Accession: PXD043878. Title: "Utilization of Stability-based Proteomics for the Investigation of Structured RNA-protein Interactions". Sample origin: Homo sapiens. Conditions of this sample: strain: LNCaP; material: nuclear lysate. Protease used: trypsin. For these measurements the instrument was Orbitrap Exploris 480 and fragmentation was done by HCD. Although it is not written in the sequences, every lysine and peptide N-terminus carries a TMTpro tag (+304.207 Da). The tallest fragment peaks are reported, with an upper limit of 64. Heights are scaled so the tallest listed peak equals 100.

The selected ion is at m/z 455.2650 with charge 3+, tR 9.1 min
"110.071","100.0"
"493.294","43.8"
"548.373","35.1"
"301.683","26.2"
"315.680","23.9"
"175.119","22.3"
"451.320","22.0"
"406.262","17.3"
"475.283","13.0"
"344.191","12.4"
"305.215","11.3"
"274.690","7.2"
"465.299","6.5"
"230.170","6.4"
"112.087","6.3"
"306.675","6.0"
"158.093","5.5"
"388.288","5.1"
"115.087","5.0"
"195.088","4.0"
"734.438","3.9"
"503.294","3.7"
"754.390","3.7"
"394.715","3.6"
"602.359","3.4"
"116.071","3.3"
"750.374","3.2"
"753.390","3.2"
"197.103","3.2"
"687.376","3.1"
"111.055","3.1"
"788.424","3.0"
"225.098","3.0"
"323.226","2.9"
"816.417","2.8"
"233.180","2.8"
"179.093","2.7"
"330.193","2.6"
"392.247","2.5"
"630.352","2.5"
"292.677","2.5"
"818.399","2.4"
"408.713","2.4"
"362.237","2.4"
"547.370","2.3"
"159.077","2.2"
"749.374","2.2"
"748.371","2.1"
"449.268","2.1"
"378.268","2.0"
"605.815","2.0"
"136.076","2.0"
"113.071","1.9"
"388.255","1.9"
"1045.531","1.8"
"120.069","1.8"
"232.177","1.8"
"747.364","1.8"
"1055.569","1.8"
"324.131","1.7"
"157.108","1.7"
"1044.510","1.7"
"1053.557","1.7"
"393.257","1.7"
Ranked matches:
- TSHGEPK | 0.99
PTMs: only the fixed ones
Monoisotopic mass: 1362.7753 Da
Matched intensity: 68%
Protein match: LIM and calponin homology domains-containing protein 1 (LIMCH1, Q9UPQ0)
Species: Homo sapiens
Precursor neutral mass: 1362.773 Da
Ions assigned: {"y1": 451.320, "y2": 548.373, "y2²⁺": 274.690, "y4": 734.438, "b1": 406.262, "b2": 493.294, "b3": 630.352, "b3²⁺": 315.680, "b4": 687.376, "b4²⁺": 344.191, "b5": 816.417, "b5²⁺": 408.713, "b2-H2O": 475.283, "b3-H2O²⁺": 306.675, "a1": 378.268, "a2": 465.299, "a3": 602.359, "a5": 788.424, "internal-HG": 195.088, "internal-SH-CO": 197.103, "internal-SH": 225.098, "internal-HGE": 324.131, "Imm-H": 110.071, "tag ion": 305.215}